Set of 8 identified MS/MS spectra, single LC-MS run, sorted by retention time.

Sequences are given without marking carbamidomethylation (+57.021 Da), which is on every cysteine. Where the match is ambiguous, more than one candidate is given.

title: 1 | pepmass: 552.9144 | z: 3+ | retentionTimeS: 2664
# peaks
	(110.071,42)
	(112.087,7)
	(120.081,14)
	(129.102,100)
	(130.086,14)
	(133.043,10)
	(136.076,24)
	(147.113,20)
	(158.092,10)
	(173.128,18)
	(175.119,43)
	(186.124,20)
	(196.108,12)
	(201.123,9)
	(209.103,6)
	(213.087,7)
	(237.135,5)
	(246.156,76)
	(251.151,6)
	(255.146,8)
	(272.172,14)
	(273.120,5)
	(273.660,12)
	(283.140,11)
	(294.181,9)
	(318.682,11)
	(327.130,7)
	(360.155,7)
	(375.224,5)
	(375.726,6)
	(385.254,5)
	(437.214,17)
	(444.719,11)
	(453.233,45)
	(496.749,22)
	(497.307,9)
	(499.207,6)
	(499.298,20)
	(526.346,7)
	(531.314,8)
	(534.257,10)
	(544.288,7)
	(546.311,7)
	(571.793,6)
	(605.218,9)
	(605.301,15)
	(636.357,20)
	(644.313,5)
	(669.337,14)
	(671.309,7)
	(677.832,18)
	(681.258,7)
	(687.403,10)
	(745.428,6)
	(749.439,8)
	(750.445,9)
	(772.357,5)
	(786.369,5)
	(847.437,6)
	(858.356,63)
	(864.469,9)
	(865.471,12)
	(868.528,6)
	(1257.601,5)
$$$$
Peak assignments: 147.11 [y_1+ +K]; 531.31 [y_5+]; 687.40 [y_7+ +GV]; 847.44 [y_8+ +C]; 209.10 [b_2+ +AH]; 681.26 [b_6+]; 129.10 [y_1-H2O+]; 130.09 [y_1-NH3+]; 110.07 [imm H]; 133.04 [imm C(cam)]
Best hit: AHDENNECGVGDIVK
Reliability: very likely
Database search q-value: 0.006

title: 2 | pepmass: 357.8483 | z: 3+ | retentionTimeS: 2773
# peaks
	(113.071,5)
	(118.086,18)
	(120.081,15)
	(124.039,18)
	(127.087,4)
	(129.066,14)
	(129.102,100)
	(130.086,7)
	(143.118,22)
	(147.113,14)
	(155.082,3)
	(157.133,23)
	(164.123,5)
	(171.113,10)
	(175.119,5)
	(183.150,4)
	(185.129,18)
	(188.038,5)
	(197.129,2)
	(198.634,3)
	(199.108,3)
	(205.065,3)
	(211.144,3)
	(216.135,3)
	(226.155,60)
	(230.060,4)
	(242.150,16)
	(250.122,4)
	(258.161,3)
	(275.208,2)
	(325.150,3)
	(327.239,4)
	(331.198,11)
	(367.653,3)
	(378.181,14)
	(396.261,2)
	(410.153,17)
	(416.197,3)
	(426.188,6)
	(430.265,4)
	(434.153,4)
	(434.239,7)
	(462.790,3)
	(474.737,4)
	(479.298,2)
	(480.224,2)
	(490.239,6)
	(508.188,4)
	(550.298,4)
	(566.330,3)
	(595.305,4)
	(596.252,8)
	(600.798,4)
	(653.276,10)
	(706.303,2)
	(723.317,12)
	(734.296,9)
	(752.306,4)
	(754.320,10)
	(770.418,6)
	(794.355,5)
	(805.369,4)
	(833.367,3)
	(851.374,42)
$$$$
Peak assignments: 147.11 [y_1+ +K]; 275.21 [y_2+ +K]; 479.30 [y_4+ +FG]; 566.33 [y_5+ +S]; 770.42 [y_7+ +GF]; 434.24 [y_8++ +P]; 205.07 [b_2+ +GM(+15.99)]; 129.10 [y_1-H2O+]; 130.09 [y_1-NH3+]; 120.08 [imm F]
Best hit: GM(+15.99)PGFSFGKK
Reliability: very likely
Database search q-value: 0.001

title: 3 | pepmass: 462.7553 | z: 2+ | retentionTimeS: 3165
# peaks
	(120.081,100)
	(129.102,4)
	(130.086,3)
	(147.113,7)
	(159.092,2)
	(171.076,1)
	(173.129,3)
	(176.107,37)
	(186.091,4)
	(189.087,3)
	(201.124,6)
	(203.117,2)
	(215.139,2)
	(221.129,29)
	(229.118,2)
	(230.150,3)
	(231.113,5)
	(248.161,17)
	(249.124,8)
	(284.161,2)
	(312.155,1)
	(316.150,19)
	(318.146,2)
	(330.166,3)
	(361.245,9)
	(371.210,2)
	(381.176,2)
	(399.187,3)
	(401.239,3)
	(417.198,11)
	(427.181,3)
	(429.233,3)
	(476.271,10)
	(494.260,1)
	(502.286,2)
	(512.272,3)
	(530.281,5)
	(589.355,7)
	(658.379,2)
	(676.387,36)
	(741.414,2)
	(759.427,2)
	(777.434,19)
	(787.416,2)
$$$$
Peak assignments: 147.11 [y_1+ +K]; 248.16 [y_2+ +T]; 361.25 [y_3+ +I]; 476.27 [y_4+ +D]; 589.36 [y_5+ +L]; 676.39 [y_6+ +S]; 777.43 [y_7+ +T]; 249.12 [b_2+ +FT]; 129.10 [y_1-H2O+]; 130.09 [y_1-NH3+]; 230.15 [y_2-H2O+]; 658.38 [y_6-H2O+]; 759.43 [y_7-H2O+]; 231.11 [b_2-H2O+]; 318.15 [b_3-H2O+]; 221.13 [a_2+]; 171.08 [int TS-H2O]; 173.13 [int SL-CO]; 189.09 [int TS]; 201.12 [int SL]; 215.14 [int IT]; 229.12 [int LD]; 312.16 [int DIT-H2O]; 316.15 [int SLD]; 330.17 [int DIT]; 417.20 [int TSLD]; 429.23 [int SLDI]; 120.08 [imm F]
Best hit: FTSLDITK
Reliability: near certain
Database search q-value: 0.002

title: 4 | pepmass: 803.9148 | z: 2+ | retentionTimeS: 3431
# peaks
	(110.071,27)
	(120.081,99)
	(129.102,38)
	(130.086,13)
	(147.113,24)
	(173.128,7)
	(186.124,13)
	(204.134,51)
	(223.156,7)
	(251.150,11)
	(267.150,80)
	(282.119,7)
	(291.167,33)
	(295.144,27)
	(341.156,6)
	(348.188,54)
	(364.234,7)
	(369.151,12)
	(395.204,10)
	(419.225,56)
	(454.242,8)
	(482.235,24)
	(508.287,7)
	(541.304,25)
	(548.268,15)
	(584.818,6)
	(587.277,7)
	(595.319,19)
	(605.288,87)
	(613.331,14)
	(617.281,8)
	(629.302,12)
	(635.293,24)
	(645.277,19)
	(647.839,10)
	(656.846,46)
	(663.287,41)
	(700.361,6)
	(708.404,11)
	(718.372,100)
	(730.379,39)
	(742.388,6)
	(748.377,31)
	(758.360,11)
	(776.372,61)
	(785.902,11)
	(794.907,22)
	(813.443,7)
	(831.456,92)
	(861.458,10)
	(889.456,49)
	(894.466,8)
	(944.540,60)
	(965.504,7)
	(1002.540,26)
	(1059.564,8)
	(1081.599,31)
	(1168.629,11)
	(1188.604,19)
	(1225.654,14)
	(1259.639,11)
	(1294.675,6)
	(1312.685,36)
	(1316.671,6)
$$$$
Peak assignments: 147.11 [y_1+ +K]; 204.13 [y_2+ +G]; 291.17 [y_3+ +S]; 348.19 [y_4+ +G]; 419.23 [y_5+ +A]; 548.27 [y_6+ +E]; 605.29 [y_7+ +G]; 718.37 [y_8+ +L]; 831.46 [y_9+ +I]; 944.54 [y_10+ +L]; 1081.60 [y_11+ +H]; 541.30 [y_11++]; 1168.63 [y_12+ +S]; 584.82 [y_12++]; 1225.65 [y_13+ +G]; 613.33 [y_13++]; 1312.69 [y_14+ +S]; 656.85 [y_14++]; 730.38 [y_15++ +F]; 295.14 [b_2+ +FF]; 663.29 [b_6+]; 776.37 [b_7+ +L]; 889.46 [b_8+ +I]; 1002.54 [b_9+ +L]; 1059.56 [b_10+ +G]; 1188.60 [b_11+ +E]; 1259.64 [b_12+ +A]; 1316.67 [b_13+ +G]; 129.10 [y_1-H2O+]; 130.09 [y_1-NH3+]; 186.12 [y_2-H2O+]; 587.28 [y_7-H2O+]; 700.36 [y_8-H2O+]; 813.44 [y_9-H2O+]; 1294.68 [y_14-H2O+]; 647.84 [y_14-H2O++]; 645.28 [b_6-H2O+]; 758.36 [b_7-H2O+]; 267.15 [a_2+]; 635.29 [a_6+]; 748.38 [a_7+]; 861.46 [a_8+]; 794.91 [parent-H2O++]; 223.16 [int HL-CO]; 251.15 [int HL]; 282.12 [int GSH]; 364.23 [int HLI]; 369.15 [int SGSH]; 395.20 [int GSHL]; 110.07 [imm H]; 120.08 [imm F]
Best hit: FFSGSHLILGEAGSGK
Reliability: near certain
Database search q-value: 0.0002

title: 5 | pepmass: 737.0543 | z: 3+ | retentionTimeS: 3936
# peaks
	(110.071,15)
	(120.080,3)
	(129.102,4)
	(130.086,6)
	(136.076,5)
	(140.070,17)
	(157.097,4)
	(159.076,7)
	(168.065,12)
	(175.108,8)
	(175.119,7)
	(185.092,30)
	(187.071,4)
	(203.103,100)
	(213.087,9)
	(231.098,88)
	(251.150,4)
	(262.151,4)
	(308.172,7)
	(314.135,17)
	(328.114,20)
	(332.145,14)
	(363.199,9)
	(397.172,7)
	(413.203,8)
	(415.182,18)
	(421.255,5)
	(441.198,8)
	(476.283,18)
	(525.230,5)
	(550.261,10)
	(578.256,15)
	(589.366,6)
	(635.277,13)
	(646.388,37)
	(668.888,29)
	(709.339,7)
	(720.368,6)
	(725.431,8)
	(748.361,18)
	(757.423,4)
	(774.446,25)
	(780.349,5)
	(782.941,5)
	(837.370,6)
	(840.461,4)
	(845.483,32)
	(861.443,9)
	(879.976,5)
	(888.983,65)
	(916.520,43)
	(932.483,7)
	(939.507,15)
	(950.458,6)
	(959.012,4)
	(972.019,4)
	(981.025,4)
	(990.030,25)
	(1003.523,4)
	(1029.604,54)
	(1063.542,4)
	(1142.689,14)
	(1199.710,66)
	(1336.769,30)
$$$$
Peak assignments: 175.12 [y_1+ +R]; 262.15 [y_2+ +S]; 363.20 [y_3+ +T]; 476.28 [y_4+ +L]; 589.37 [y_5+ +I]; 646.39 [y_6+ +G]; 774.45 [y_7+ +Q]; 845.48 [y_8+ +A]; 916.52 [y_9+ +A]; 1029.60 [y_10+ +L]; 1142.69 [y_11+ +I]; 1199.71 [y_12+ +G]; 1336.77 [y_13+ +H]; 668.89 [y_13++]; 725.43 [y_14++ +I]; 782.94 [y_15++ +D]; 840.46 [y_16++ +D]; 888.98 [y_17++ +P]; 939.51 [y_18++ +T]; 990.03 [y_19++ +T]; 231.10 [b_2+ +TE]; 332.15 [b_3+ +T]; 757.42 [y_7-NH3+]; 879.98 [y_17-H2O++]; 981.03 [y_19-H2O++]; 213.09 [b_2-H2O+]; 314.14 [b_3-H2O+]; 415.18 [b_4-H2O+]; 525.23 [b_10-H2O++]; 203.10 [a_2+]; 251.15 [int IH]; 308.17 [int IHG]; 328.11 [int PDD]; 421.26 [int IHGI]; 441.20 [int PDDI]; 578.26 [int PDDIH]; 635.28 [int PDDIHG]; 110.07 [imm H]
Best hit: TETTPDDIHGILAAQGILTSR
Reliability: near certain
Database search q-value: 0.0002

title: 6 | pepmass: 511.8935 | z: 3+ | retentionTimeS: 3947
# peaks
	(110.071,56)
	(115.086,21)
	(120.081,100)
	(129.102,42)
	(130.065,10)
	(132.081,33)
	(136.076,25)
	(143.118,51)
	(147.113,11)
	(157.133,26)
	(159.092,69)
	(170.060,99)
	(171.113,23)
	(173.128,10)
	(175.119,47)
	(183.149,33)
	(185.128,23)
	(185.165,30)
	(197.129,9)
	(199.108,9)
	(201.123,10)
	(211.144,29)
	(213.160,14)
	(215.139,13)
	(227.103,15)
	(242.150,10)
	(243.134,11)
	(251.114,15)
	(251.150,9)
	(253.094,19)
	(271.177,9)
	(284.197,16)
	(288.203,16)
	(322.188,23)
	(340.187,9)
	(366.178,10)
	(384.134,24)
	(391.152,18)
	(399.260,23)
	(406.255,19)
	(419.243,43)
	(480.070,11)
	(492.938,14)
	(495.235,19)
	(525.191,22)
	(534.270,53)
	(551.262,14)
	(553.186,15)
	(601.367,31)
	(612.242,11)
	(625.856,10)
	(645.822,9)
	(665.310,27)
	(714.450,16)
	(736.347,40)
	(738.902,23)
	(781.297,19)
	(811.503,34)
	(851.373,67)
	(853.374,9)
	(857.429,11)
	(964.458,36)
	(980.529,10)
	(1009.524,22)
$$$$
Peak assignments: 175.12 [y_1+ +R]; 288.20 [y_2+ +L]; 419.24 [y_3+ +M]; 534.27 [y_4+ +D]; 665.31 [y_5+ +M]; 736.35 [y_6+ +A]; 851.37 [y_7+ +D]; 964.46 [y_8+ +L]; 551.26 [y_9++ +H]; 271.18 [y_2-NH3+]; 366.18 [int DHL]; 384.13 [int MDH]; 110.07 [imm H]; 159.09 [imm W]
Best hit: WMDHLDAMDMLR
Reliability: near certain
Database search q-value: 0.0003

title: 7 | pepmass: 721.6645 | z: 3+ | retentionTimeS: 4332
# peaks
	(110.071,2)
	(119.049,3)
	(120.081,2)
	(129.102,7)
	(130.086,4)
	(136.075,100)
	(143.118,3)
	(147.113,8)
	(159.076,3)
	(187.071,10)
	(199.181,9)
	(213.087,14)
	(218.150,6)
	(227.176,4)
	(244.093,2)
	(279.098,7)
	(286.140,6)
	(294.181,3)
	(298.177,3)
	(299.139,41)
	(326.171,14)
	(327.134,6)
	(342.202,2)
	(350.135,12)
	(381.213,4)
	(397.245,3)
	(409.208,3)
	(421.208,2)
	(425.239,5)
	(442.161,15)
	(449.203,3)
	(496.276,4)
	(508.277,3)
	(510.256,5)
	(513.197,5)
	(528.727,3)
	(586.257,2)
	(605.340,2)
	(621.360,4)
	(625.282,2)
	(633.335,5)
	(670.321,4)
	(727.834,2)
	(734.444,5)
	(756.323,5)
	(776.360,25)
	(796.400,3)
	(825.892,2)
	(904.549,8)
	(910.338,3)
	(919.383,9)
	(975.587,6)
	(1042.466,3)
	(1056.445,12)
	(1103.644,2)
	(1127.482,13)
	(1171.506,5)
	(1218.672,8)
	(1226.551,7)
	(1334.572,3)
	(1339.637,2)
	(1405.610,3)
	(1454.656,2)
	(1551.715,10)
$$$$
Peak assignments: 147.11 [y_1+ +K]; 218.15 [y_2+ +A]; 381.21 [y_3+ +Y]; 510.26 [y_4+ +E]; 625.28 [y_5+ +D]; 756.32 [y_6+ +M]; 919.38 [y_7+ +Y]; 1056.45 [y_8+ +H]; 528.73 [y_8++]; 1127.48 [y_9+ +A]; 1226.55 [y_10+ +V]; 1339.64 [y_11+ +I]; 670.32 [y_11++]; 1454.66 [y_12+ +D]; 727.83 [y_12++]; 1551.72 [y_13+ +P]; 776.36 [y_13++]; 825.89 [y_14++ +V]; 327.13 [b_2+ +YY]; 442.16 [b_3+ +D]; 513.20 [b_4+ +A]; 129.10 [y_1-H2O+]; 130.09 [y_1-NH3+]; 299.14 [a_2+]; 159.08 [int DA-CO]; 187.07 [int DA]; 213.09 [int PD]; 279.10 [int YD]; 286.14 [int DAV]; 326.17 [int PDI]; 350.14 [int YDA]; 425.24 [int VPDI]; 449.20 [int YDAV]; 496.28 [int PDIVA]; 633.34 [int PDIVAH]; 110.07 [imm H]; 136.08 [imm Y]
Best hit: YYDAVPDIVAHYMDEYAK
Reliability: near certain
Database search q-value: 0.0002

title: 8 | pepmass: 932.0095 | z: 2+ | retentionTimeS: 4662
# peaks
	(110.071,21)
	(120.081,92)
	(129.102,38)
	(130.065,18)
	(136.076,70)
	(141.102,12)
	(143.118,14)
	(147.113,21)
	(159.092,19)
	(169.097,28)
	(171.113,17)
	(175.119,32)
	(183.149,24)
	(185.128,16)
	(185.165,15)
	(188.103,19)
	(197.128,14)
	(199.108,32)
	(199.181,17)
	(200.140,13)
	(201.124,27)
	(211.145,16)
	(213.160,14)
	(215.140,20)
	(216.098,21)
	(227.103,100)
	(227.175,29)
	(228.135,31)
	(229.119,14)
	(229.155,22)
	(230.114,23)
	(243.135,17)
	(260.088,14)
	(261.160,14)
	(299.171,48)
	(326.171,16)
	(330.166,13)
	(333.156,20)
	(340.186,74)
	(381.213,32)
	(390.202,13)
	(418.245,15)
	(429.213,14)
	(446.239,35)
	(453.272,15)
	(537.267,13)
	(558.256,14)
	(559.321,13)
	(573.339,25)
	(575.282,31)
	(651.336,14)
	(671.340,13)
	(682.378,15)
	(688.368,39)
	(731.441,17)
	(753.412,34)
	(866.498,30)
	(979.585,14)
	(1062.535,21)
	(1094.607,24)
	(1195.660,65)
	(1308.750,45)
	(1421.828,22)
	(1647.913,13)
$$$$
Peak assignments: 147.11 [y_1+ +K]; 381.21 [y_3+ +YA]; 682.38 [y_6+ +STI]; 753.41 [y_7+ +A]; 866.50 [y_8+ +L]; 979.59 [y_9+ +L]; 1094.61 [y_10+ +D]; 1195.66 [y_11+ +T]; 1308.75 [y_12+ +I]; 1421.83 [y_13+ +I]; 1647.91 [y_15+ +PE]; 216.10 [b_2+ +NT]; 129.10 [y_1-H2O+]; 200.14 [y_2-H2O+]; 201.12 [y_2-NH3+]; 537.27 [b_5-H2O+]; 651.34 [b_6-NH3+]; 188.10 [a_2+]; 330.17 [int ITD]; 340.19 [int PEI]; 453.27 [int PEII]; 136.08 [imm Y]
Best hit: NTPEIITDLLASTIYAK
Reliability: near certain
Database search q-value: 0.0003

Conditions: Protein cleavage by trypsin. Fragmentation was carried out by HCD, with Orbitrap Exploris 480 as the instrument.